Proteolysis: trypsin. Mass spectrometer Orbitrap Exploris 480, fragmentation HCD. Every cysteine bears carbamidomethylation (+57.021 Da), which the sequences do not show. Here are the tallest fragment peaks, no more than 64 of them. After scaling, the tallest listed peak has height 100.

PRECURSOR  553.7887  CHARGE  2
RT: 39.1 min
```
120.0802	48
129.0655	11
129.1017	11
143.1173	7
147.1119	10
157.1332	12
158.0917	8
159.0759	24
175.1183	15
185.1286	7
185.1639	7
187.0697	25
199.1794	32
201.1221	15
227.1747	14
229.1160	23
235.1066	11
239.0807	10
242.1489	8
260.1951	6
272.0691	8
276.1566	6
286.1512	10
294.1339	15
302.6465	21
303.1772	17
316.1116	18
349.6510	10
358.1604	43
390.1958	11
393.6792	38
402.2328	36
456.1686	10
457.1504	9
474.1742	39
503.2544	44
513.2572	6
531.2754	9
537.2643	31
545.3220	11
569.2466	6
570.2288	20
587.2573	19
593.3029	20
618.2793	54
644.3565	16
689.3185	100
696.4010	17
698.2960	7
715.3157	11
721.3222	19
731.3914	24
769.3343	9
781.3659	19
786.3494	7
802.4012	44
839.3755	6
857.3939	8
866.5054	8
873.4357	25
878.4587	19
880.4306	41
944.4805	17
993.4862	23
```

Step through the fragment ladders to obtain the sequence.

Precursor record: m/z 553.7887 | charge 2+ | neutral mass 1105.563 Da.

y series, read from the C-terminus, starting from water plus a proton (19.018):
y1 147.1119: +128.0941 = K
y? 402.2328: +255.1209 = a gap that this step does not resolve
y? 531.2754: +129.0426 = E
y? 644.3565: +113.0811 = L/I
y? 731.3914: +87.0349 = S
y? 878.4587: +147.0673 = F
y? 993.4862: +115.0275 = D
The last y ion falls 113.08 short of MH+, which corresponds to L/I

b ladder from the N-terminus, baseline proton = 1.007:
b2 229.1160: +228.1087 = a gap that fits D + L/I, or E + V, or M + P (order open)
b? 802.4012: +573.2852 = a gap that this step does not resolve
b? 873.4357: +71.0345 = A
From the end of the b ladder to the whole peptide (MH+, less water): 215.12 = a gap that fits K + S (order open)

Between the cleavages of b 802.4012 and y 402.2328, by the precursor mass: 97.06 = P
Between the cleavages of b 873.4357 and y 147.1119, by the precursor mass: 87.03 = S

Calculated mass 1105.566 Da; matched peptide IDFSIEPASK. The ladders do not distinguish L from I.

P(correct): 99%
Identified fragments: 120.0802 -> immonium F | 129.1017 -> y1-H2O+ | 147.1119 -> y1+ | 201.1221 -> a2+ | 229.1160 -> b2+ | 402.2328 -> y4+ | 531.2754 -> y5+ | 644.3565 -> y6+ | 731.3914 -> y7+ | 802.4012 -> b7+ | 873.4357 -> b8+ | 878.4587 -> y8+ | 993.4862 -> y9+